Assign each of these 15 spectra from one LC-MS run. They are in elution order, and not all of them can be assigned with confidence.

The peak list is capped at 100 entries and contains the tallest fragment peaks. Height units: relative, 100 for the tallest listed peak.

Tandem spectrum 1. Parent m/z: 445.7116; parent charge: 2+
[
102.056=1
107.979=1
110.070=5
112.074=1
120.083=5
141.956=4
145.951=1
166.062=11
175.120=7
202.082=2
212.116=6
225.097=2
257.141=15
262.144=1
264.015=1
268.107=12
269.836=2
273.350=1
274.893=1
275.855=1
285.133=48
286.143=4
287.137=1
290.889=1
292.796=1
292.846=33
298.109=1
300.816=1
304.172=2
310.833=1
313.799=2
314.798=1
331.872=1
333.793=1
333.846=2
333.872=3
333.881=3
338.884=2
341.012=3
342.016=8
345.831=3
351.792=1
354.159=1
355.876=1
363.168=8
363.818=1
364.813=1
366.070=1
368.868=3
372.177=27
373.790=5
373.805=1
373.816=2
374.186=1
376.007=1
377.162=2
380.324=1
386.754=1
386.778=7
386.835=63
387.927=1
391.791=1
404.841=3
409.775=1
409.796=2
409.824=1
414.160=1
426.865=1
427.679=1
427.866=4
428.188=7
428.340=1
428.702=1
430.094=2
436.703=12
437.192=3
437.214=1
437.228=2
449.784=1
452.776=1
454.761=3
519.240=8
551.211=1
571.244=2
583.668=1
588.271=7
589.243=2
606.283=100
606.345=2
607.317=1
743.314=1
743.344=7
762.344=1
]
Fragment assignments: none
Best hit: no reliable match

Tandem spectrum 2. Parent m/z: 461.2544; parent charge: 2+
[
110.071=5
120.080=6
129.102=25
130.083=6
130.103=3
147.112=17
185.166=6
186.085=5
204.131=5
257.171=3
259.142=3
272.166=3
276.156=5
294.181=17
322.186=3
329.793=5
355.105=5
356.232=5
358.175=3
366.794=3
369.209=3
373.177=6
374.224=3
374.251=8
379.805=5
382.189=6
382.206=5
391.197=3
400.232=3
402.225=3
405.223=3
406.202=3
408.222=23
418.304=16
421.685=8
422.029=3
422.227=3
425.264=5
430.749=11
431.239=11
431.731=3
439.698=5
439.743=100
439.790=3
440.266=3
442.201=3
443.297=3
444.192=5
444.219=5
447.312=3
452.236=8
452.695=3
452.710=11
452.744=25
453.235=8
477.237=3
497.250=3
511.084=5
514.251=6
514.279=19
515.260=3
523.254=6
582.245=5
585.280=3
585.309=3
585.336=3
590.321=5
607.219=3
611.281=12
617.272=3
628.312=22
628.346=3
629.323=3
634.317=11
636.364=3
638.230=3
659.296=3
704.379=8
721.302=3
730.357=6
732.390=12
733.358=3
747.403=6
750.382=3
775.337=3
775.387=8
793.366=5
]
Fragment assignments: none
Best hit: no peptide assigned

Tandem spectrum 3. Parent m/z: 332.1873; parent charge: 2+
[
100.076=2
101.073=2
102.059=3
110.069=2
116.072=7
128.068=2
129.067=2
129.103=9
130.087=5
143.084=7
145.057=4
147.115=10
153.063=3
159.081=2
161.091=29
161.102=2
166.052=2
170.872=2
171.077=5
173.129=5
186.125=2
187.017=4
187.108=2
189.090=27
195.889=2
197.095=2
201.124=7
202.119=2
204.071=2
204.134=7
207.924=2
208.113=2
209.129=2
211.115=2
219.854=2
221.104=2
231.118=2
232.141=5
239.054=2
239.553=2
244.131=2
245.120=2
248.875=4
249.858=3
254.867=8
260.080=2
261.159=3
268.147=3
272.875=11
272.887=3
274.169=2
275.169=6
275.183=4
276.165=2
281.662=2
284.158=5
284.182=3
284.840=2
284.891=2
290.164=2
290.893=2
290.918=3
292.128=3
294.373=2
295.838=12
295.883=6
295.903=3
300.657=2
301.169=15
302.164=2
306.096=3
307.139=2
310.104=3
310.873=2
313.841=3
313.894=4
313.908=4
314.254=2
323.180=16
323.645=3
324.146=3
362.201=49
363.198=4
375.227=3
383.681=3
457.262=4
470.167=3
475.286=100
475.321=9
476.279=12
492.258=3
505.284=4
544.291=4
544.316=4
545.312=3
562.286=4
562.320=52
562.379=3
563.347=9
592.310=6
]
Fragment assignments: [(129.07, "int. AG"), (129.10, "y1-H2O"), (130.09, "y1-NH3"), (147.12, "y1"), (161.09, "a2"), (171.08, "b2-H2O"), (173.13, "int. SL-CO"), (186.13, "y2-H2O"), (187.11, "y2-NH3"), (189.09, "b2"), (201.12, "int. SL"), (204.13, "y2"), (275.17, "y3"), (281.66, "y6^2"), (284.16, "b3-H2O"), (323.18, "parent-H2O^2"), (362.20, "y4"), (475.29, "y5"), (544.32, "y6-H2O"), (562.32, "y6")]
Best hit: TSLSAGK
Confidence in the match: 0.95
Formula: C27H50N8O11; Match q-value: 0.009; Residues the ladder does not order: none

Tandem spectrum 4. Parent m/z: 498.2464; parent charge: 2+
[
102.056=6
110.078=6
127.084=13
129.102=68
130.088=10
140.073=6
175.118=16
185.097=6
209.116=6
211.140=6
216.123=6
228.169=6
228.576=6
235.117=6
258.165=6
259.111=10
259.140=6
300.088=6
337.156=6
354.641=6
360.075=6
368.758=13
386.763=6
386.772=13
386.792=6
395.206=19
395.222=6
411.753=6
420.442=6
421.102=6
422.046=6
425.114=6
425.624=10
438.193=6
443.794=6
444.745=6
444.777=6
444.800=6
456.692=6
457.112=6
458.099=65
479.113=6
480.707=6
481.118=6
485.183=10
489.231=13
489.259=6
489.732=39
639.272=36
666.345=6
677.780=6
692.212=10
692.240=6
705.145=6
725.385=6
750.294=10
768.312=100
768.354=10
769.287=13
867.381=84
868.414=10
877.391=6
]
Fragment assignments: [(175.12, "y1"), (228.17, "b2"), (235.12, "b4-NH3^2"), (395.21, "y3"), (489.23, "parent-H2O^2"), (489.73, "parent-NH3^2"), (639.27, "y5"), (750.29, "y6-H2O"), (768.31, "y6"), (867.38, "y7")]
Best hit: KVEEDGYR
Confidence in the match: 0.85
Also possible: another sequence or form (0.15)
Formula: C42H66N12O16; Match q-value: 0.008; Residues the ladder does not order: E4-D5, G6-Y7

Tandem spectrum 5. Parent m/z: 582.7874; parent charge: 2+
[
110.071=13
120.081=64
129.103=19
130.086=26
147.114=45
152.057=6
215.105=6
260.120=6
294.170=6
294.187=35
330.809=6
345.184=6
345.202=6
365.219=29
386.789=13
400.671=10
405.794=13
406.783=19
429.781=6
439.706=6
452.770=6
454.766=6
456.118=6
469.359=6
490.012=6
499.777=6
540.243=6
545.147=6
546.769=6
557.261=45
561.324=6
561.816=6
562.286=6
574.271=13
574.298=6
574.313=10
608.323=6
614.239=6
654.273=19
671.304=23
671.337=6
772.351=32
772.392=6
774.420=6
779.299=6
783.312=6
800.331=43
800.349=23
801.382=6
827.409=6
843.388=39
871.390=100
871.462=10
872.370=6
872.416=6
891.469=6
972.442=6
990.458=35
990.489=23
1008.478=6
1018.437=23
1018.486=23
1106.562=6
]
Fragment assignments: [(120.08, "immonium F"), (129.10, "y1-H2O"), (130.09, "y1-NH3"), (147.11, "y1"), (345.18, "b3"), (365.22, "y3"), (540.24, "b5-NH3"), (557.26, "b5"), (574.27, "parent-NH3^2"), (654.27, "b6-NH3"), (671.30, "b6"), (772.35, "a7"), (783.31, "b7-NH3"), (800.35, "b7"), (843.39, "a8"), (871.39, "b8"), (990.46, "y9-H2O"), (1008.48, "y9")]
Best hit: RTSPDNEAFK
Confidence in the match: 0.90
Formula: C49H77N15O18; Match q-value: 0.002; Residues the ladder does not order: T2-S3, P4-D5

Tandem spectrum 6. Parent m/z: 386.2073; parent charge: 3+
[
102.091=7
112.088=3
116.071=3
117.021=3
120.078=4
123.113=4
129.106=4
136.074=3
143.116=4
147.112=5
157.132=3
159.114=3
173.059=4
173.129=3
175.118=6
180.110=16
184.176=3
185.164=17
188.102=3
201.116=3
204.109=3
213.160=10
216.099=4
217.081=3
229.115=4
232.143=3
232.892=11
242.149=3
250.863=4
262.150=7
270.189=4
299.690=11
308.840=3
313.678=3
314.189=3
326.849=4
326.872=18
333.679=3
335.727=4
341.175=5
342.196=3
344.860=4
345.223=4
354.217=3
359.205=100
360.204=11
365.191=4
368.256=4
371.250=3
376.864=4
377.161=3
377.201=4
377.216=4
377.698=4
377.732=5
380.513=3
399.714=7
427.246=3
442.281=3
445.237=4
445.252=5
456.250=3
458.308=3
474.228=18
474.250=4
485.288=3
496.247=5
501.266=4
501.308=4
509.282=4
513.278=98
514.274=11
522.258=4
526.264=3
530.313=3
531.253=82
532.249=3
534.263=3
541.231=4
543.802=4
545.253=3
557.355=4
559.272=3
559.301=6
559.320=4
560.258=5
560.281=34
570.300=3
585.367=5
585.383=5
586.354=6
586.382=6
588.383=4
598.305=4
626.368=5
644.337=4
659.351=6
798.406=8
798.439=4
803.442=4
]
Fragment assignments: [(112.09, "immonium R-NH3"), (175.12, "y1"), (262.15, "y2"), (270.19, "b2"), (333.68, "b6-NH3^2"), (342.20, "b6^2"), (359.21, "y3"), (399.71, "b7^2"), (474.23, "y4"), (496.25, "b4-NH3"), (513.28, "b4"), (522.26, "y9^2"), (531.25, "y5"), (626.37, "b5"), (644.34, "y6"), (798.41, "b7")]
Best hit: LRENIGDPSR
Confidence in the match: 0.95
Formula: C47H81N17O17; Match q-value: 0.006; Residues the ladder does not order: E3-N4

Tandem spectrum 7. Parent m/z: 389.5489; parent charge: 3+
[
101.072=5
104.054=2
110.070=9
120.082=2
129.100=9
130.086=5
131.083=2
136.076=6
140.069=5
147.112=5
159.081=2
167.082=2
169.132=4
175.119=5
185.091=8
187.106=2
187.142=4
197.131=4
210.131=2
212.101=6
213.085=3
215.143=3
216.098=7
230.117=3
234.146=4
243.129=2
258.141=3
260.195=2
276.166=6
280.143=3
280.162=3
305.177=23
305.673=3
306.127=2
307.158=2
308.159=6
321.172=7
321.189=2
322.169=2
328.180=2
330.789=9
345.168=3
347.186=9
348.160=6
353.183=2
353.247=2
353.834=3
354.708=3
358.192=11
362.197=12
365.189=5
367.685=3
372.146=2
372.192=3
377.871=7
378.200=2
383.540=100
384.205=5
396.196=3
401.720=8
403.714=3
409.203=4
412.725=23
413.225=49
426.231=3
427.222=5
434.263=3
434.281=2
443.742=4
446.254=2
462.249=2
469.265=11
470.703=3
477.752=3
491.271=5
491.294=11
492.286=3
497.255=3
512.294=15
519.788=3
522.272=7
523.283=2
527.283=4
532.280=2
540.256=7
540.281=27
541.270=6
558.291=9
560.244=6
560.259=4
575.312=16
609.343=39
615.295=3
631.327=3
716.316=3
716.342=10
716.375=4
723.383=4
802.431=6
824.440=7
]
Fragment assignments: [(101.07, "a1"), (110.07, "immonium H"), (130.09, "y1-NH3"), (147.11, "y1"), (234.15, "y2"), (321.17, "y3"), (347.19, "b3-H2O"), (348.16, "b3-NH3"), (365.19, "b3"), (383.54, "parent-H2O^3"), (401.72, "y8^2"), (434.26, "y4"), (462.25, "b4"), (519.79, "y10^2"), (560.24, "b5-NH3"), (716.34, "b7-NH3"), (802.43, "y8")]
Best hit: QVHPDVGISSK
Confidence in the match: 0.50
Also possible: another sequence or form (0.50)

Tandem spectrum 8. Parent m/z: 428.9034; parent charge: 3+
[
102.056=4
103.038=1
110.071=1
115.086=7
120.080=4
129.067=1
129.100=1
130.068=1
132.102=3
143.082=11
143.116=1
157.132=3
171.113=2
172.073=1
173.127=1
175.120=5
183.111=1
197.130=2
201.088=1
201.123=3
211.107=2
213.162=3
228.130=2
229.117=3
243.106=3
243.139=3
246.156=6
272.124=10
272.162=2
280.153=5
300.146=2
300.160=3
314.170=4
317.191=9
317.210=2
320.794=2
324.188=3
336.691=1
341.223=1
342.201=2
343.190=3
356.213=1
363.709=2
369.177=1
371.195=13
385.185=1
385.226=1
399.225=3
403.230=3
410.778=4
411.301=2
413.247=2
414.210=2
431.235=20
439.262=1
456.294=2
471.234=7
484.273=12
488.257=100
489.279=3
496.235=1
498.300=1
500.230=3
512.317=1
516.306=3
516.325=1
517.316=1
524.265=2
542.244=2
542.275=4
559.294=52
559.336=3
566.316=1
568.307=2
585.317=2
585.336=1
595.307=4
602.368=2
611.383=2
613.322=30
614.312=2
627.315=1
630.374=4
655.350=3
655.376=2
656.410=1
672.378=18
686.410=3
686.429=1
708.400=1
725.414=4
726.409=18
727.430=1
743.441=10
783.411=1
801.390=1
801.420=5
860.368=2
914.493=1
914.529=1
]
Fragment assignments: [(129.07, "int. AG"), (175.12, "y1"), (201.12, "int. DL-CO"), (213.16, "b2"), (229.12, "int. DL"), (280.15, "y5^2"), (336.69, "y6^2"), (385.19, "int. AGQQ"), (399.23, "int. VDLA"), (414.21, "y3-NH3"), (431.24, "y3"), (471.23, "y4-NH3"), (488.26, "y4"), (498.30, "b4"), (542.28, "y5-NH3"), (559.29, "y5"), (585.34, "a5"), (613.32, "b5"), (655.35, "y6-NH3"), (672.38, "y6"), (708.40, "b6-H2O"), (726.41, "b6")]
Best hit: VIWVDLAGQQR
Confidence in the match: 0.85
Also possible: another sequence or form (0.15)
Formula: C58H93N17O16; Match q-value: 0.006; Residues the ladder does not order: V1-I2, W3-V4

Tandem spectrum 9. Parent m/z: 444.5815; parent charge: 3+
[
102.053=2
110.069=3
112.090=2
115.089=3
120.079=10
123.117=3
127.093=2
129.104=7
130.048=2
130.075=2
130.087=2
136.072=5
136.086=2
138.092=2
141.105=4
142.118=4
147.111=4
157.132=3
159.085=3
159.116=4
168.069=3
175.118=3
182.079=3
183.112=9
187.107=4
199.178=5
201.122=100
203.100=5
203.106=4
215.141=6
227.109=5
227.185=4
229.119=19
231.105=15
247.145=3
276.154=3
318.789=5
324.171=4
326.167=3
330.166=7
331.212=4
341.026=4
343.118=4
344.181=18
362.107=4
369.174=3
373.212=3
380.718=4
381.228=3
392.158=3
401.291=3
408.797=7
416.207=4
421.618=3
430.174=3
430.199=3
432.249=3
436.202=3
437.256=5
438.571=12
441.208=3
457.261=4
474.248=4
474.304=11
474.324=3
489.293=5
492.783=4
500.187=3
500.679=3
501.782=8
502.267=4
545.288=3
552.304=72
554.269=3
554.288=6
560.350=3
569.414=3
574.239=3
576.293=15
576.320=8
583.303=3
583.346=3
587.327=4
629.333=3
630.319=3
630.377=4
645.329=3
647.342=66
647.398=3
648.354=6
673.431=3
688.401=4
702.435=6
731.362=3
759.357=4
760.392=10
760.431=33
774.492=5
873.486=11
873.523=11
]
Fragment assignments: [(102.05, "immonium E"), (130.09, "y1-NH3"), (147.11, "y1"), (201.12, "a2"), (229.12, "b2"), (276.15, "y2"), (324.17, "y6^2"), (330.17, "b3"), (344.18, "int. LTE"), (380.72, "y7^2"), (432.25, "y3"), (437.26, "y8^2"), (438.57, "parent-H2O^3"), (457.26, "int. LTEL"), (492.78, "y9-H2O^2"), (501.78, "y9^2"), (552.30, "y10^2"), (554.29, "b5-H2O"), (576.32, "y5"), (629.33, "y6-H2O"), (630.32, "y6-NH3"), (647.34, "y6"), (760.43, "y7"), (873.52, "y8")]
Best hit: DLTELIASGREK
Confidence in the match: 0.95
Formula: C56H98N16O21; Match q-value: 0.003; Residues the ladder does not order: D1-L2, S8-G9

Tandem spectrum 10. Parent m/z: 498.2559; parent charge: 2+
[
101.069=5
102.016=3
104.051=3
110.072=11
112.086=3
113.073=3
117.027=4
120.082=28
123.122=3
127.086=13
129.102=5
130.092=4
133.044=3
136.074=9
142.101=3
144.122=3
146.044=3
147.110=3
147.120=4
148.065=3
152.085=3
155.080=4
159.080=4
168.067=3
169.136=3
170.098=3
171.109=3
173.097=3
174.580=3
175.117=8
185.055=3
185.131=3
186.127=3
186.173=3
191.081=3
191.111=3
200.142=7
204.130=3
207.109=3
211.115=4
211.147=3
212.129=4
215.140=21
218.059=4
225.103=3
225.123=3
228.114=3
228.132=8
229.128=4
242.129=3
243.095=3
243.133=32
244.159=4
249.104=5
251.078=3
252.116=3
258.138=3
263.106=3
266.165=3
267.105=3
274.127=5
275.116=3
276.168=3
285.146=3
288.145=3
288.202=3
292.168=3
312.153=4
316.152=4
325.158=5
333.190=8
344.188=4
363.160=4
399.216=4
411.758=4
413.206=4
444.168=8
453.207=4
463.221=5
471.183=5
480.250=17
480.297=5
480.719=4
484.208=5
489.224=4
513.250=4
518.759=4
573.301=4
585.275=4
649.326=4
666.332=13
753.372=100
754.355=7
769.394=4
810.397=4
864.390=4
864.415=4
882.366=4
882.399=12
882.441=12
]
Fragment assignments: [(112.09, "immonium R-NH3"), (120.08, "immonium F"), (175.12, "y1"), (215.14, "a2"), (225.12, "b2-H2O"), (243.13, "b2"), (276.17, "y2"), (312.15, "b3-H2O"), (325.16, "y5-NH3^2"), (333.19, "y3"), (480.25, "y4"), (666.33, "y5"), (753.37, "y6"), (864.39, "y7-H2O"), (882.40, "y7")]
Best hit: IESWFGTR
Confidence in the match: 0.98
Formula: C46H66N12O13; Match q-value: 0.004; Residues the ladder does not order: none

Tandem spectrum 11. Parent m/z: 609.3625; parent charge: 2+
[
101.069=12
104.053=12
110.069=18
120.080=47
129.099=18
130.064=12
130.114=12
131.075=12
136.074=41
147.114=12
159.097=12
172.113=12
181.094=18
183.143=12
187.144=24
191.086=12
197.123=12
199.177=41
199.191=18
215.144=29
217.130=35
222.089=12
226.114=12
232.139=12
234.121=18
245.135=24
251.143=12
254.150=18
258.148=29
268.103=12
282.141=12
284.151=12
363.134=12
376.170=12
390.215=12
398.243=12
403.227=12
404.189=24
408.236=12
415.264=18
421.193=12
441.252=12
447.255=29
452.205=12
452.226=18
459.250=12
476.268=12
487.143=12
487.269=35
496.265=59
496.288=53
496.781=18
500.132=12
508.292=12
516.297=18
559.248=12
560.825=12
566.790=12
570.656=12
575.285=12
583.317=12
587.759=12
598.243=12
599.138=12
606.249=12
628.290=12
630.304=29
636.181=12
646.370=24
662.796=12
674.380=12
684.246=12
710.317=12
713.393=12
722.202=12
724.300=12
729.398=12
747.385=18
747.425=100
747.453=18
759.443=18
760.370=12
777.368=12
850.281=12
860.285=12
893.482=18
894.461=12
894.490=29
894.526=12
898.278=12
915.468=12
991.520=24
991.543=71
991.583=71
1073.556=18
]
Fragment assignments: [(120.08, "immonium F"), (147.11, "y1"), (199.18, "a2"), (258.15, "y2-H2O"), (459.25, "y4-NH3"), (476.27, "y4"), (487.27, "y9-H2O^2"), (646.37, "y6"), (747.43, "y7"), (894.49, "y8"), (991.54, "y9")]
Best hit: LIPFTGILSEK
Confidence in the match: 0.90
Formula: C58H96N12O16; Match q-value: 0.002; Residues the ladder does not order: G6-I7, L8-E10

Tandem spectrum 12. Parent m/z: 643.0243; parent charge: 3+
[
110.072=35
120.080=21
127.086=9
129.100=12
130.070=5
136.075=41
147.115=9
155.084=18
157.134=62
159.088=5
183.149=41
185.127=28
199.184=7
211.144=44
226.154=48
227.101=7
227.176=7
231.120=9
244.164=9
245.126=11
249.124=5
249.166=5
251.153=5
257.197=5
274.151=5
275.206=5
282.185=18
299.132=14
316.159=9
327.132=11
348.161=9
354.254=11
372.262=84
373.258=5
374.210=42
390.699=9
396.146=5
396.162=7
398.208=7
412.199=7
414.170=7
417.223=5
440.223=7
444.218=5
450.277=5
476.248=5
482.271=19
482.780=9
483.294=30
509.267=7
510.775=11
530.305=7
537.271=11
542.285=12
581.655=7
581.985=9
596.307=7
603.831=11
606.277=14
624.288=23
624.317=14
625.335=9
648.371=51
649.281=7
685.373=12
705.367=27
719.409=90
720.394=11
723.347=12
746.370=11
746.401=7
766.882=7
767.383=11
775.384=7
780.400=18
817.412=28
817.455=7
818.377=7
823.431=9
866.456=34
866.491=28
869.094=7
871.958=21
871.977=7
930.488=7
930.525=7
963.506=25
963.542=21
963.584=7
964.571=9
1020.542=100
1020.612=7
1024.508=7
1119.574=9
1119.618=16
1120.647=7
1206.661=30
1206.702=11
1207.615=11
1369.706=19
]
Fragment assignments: [(120.08, "immonium F"), (136.08, "immonium Y"), (147.12, "y1"), (157.13, "a2"), (183.15, "int. PL-CO"), (185.13, "b2"), (211.14, "int. PL"), (226.15, "int. PK"), (227.10, "int. EP"), (245.13, "int. PF"), (251.15, "y4^2"), (257.20, "y2-H2O"), (275.21, "y2"), (282.19, "b3"), (327.13, "int. YY"), (372.26, "y3"), (374.21, "int. PLY"), (482.27, "y8^2"), (483.29, "y4-H2O"), (510.78, "y9^2"), (537.27, "int. PLYY"), (603.83, "y11^2"), (648.37, "y5"), (685.37, "y12^2"), (719.41, "y6"), (766.88, "y13^2"), (767.38, "y13^2 M+1"), (823.43, "y14^2"), (866.49, "y7"), (871.96, "y15^2"), (963.54, "y8"), (1020.54, "y9"), (1119.62, "y10"), (1206.66, "y11"), (1369.71, "y12")]
Best hit: LAPLYYSVGPFAFEPKK
Confidence in the match: 0.99
Formula: C96H139N19O23; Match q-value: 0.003; Residues the ladder does not order: L1-A2

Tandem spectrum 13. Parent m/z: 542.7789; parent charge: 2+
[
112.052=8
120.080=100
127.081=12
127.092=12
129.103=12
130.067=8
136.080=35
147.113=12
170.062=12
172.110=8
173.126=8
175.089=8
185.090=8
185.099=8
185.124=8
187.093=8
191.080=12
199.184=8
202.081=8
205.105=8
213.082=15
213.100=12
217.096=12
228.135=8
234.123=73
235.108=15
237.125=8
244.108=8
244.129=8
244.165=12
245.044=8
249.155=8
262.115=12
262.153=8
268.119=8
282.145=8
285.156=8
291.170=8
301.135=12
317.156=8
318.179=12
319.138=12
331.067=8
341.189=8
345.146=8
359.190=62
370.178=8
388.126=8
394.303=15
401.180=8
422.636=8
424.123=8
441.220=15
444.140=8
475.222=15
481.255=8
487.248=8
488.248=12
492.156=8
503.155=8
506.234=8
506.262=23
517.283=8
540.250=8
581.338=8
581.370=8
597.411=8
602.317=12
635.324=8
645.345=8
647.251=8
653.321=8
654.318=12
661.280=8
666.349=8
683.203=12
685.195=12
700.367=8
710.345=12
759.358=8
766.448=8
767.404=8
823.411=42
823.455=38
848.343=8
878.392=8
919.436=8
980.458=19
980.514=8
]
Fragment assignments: [(120.08, "immonium F"), (129.10, "y1-H2O"), (147.11, "y1"), (234.12, "a2"), (244.11, "b2-H2O"), (244.13, "y2-H2O"), (262.12, "b2"), (301.14, "b3-H2O"), (318.18, "int. FGL"), (319.14, "b3"), (359.19, "y3"), (488.25, "y4-H2O"), (506.26, "y4"), (635.32, "y5-H2O"), (653.32, "y5"), (823.41, "b7")]
Best hit: NFGLFFPDK
Confidence in the match: 0.85
Also possible: another sequence or form (0.15)
Formula: C54H73N11O13; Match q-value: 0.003; Residues the ladder does not order: N1-F2

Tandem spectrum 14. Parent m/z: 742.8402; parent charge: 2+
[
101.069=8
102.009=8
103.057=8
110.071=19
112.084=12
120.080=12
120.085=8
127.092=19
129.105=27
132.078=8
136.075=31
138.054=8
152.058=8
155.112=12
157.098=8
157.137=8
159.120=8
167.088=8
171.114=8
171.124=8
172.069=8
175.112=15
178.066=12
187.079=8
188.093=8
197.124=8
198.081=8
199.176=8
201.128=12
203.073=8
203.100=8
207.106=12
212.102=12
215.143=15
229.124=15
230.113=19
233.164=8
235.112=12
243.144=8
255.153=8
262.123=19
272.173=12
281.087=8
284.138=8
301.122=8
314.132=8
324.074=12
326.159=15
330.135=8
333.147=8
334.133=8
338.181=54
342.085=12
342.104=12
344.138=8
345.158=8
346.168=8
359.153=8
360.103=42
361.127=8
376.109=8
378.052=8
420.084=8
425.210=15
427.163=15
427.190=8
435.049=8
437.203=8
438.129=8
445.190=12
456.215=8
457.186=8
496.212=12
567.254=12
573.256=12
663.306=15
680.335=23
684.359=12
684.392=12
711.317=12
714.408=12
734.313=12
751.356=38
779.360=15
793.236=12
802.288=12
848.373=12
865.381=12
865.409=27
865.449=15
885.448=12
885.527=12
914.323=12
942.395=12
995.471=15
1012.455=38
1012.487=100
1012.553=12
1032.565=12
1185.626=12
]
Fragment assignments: [(120.08, "immonium F"), (136.08, "immonium Y"), (338.18, "y2"), (360.10, "b3"), (567.25, "y4"), (663.31, "y5-NH3"), (680.34, "y5"), (734.31, "b6"), (848.37, "y7-NH3"), (865.41, "y7"), (995.47, "y8-NH3"), (1012.49, "y8")]
Best hit: EDDIFNAINDYR
Confidence in the match: 0.90
Formula: C64H93N17O24; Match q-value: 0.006; Residues the ladder does not order: E1-D3, N9-D10, Y11-R12

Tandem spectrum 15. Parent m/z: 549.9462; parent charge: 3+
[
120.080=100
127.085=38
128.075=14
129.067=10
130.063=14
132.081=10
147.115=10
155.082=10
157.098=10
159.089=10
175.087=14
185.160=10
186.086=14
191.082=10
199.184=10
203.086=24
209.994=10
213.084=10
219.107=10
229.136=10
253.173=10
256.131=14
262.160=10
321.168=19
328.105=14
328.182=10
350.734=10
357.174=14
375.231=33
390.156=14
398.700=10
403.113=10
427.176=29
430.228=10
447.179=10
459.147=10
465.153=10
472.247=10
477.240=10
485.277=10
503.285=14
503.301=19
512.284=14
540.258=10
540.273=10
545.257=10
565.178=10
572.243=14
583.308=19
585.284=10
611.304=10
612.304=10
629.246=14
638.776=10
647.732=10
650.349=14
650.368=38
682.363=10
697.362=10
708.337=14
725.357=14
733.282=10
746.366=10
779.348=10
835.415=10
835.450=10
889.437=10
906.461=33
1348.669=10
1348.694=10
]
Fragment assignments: [(120.08, "immonium F"), (175.09, "a2"), (203.09, "b2"), (375.23, "y3"), (485.28, "y4-H2O"), (503.30, "y4"), (540.27, "int. PDDVL"), (611.30, "int. PDDVLA"), (650.37, "y5"), (835.45, "y7"), (1348.69, "y12")]
Best hit: AMPDDVLANAFQISR
Confidence in the match: 0.90
Formula: C71H114N20O23S; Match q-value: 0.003; Residues the ladder does not order: A1-M2, D4-A8, N9-A10, I13-R15

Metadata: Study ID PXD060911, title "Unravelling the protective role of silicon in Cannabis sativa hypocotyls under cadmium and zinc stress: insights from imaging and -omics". Organism(s): Cannabis sativa. Recorded for this sample: material: hypocotyl; treatment: cadmium + silicon. The peptides result from digestion with trypsin. The spectra come from TripleTOF 6600, and fragmentation was by CID.